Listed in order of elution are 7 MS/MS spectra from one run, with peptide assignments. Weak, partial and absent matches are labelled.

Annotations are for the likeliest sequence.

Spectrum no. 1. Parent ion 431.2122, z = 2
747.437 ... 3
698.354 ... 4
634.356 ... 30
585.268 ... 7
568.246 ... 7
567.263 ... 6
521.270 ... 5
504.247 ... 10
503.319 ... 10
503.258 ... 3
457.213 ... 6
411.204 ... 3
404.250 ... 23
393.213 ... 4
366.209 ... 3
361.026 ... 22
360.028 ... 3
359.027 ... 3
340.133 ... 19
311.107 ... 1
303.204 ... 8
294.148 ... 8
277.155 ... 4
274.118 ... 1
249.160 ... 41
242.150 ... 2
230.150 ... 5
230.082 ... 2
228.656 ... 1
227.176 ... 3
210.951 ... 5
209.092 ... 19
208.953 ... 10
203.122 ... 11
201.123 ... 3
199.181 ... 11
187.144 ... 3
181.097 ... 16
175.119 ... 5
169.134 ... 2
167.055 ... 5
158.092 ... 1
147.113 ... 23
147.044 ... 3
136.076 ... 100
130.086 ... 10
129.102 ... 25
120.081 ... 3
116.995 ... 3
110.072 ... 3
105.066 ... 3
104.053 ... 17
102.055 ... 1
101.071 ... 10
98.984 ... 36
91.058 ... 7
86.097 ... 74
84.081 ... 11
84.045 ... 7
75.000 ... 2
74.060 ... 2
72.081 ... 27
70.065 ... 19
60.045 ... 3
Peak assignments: none
Best candidate: none found
Precursor neutral mass: 860.410 Da
Some peaks fit a peptide that may have been co-isolated: EPMVTGVK (2+, m/z 430.73): 147.113 [y1]; 303.204 [y3]; 404.250 [y4]; 457.213 [b4]; 503.319 [y5]; 634.356 [y6]

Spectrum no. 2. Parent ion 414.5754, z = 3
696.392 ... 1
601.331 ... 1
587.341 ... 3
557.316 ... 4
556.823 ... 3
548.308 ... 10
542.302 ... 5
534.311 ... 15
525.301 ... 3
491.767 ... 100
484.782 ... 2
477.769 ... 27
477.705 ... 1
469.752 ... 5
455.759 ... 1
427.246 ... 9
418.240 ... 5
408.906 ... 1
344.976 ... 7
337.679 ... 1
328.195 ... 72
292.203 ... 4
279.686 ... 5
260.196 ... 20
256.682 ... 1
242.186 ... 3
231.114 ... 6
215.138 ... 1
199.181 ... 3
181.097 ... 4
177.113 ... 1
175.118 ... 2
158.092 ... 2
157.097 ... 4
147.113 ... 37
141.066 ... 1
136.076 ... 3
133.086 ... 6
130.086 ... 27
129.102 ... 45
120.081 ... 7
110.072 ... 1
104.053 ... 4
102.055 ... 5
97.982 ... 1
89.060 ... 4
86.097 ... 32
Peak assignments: none
Best candidate: none found
Precursor neutral mass: 1240.704 Da

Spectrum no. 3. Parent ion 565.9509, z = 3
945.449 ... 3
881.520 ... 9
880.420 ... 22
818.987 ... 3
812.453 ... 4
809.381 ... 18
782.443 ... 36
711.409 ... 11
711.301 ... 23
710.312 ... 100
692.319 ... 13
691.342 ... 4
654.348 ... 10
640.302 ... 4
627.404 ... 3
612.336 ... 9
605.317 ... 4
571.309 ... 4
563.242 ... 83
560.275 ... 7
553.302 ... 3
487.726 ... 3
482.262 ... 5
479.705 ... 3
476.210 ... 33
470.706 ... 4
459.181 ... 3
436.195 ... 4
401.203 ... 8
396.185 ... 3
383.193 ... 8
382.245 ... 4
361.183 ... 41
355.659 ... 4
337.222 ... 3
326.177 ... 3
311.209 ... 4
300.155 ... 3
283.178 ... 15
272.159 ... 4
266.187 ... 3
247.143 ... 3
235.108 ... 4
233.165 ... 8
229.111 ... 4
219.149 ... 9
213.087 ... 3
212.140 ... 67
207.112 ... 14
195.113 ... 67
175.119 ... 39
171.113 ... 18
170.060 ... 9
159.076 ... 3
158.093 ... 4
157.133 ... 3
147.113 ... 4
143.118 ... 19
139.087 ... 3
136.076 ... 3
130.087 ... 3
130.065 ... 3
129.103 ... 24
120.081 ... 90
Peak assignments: none
Best candidate: unassigned
Precursor neutral mass: 1694.831 Da

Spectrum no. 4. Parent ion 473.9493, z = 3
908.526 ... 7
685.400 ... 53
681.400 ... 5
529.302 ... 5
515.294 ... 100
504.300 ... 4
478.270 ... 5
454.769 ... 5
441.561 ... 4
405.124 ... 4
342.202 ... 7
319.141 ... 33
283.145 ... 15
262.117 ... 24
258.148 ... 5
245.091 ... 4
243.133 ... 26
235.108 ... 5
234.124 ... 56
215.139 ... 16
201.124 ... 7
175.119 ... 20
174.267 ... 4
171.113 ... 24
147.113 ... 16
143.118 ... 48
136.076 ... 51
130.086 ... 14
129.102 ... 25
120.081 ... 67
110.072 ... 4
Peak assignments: none
Best candidate: no peptide assigned
Precursor neutral mass: 1418.826 Da

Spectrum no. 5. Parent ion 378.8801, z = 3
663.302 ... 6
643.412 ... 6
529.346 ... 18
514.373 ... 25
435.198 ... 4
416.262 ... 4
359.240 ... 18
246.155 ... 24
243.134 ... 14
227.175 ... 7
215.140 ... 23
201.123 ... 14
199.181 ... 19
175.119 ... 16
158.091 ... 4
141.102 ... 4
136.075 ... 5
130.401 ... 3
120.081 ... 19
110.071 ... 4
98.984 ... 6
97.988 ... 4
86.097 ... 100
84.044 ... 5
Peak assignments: 175.119 [y1 +R]; 246.155 [y2 +A]; 359.240 [y3 +L]; 663.302 [b5]; 158.091 [y1-NH3]; 201.123 [a2]; 199.181 [int. LL-CO]; 227.175 [int. LL]; 435.198 [int. RYD]; 86.097 [immonium L/I]; 136.075 [immonium Y]
Best candidate: DIRYDLLAR
Reliability: more likely than not
Precursor neutral mass: 1133.618 Da

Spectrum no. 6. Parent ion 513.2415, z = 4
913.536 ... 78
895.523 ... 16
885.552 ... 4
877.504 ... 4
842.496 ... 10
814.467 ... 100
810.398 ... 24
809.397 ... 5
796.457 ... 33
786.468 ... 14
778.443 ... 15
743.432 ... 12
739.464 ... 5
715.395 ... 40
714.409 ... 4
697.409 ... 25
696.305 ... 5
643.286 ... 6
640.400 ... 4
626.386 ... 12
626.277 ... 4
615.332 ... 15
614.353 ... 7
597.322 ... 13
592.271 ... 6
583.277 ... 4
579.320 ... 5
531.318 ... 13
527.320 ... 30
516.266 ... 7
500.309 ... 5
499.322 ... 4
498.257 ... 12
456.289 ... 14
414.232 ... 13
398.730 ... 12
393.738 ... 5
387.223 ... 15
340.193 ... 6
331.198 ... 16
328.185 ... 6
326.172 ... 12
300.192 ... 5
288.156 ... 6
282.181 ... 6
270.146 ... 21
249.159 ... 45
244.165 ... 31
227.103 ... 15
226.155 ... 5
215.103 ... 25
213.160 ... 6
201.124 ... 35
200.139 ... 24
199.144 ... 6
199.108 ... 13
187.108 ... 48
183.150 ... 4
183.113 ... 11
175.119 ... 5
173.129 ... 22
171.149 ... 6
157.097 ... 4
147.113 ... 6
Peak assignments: none
Best candidate: none found
Precursor neutral mass: 2048.937 Da

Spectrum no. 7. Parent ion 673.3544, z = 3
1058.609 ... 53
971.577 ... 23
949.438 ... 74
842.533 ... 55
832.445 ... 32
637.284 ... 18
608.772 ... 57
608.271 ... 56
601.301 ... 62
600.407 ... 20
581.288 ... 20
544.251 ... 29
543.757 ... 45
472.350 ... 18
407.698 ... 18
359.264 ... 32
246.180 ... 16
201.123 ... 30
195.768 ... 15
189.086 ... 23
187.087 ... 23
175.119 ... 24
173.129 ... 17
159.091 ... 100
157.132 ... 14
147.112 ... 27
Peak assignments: 147.112 [y1 +K]; 246.180 [y2 +V]; 359.264 [y3 +L]; 472.350 [y4 +L]; 600.407 [y5 +Q]; 842.533 [y7 +EI]; 971.577 [y8 +E]; 1058.609 [y9 +S]; 159.091 [immonium W]
Best candidate: QADKETWTSEEIQLLVK
Reliability: almost certain
Precursor neutral mass: 2017.041 Da

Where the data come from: organism=Caenorhabditis elegans. The study asks how C. elegans encodes a learned salt concentration, and seeks neuronal targets of the kinase PKC-1. Neuron-specific proteins were biotinylated by pan-neuronal TurboID and enriched with streptavidin. Total and phosphopeptide profiles were then compared between pkc-1 loss-of-function mutants and worms expressing gain-of-function pkc-1 pan-neuronally, in triplicate. The sample: material: whole animals, neuronal proteins labelled by TurboID; genotype: pan-neuronal pkc-1(A160E) gain of function; pan-neuronal TurboID; time: young adult; extract: streptavidin-enriched proteins, total peptides. The enzyme used for digestion was trypsin. Mass spectrometer Q Exactive HF, fragmentation HCD.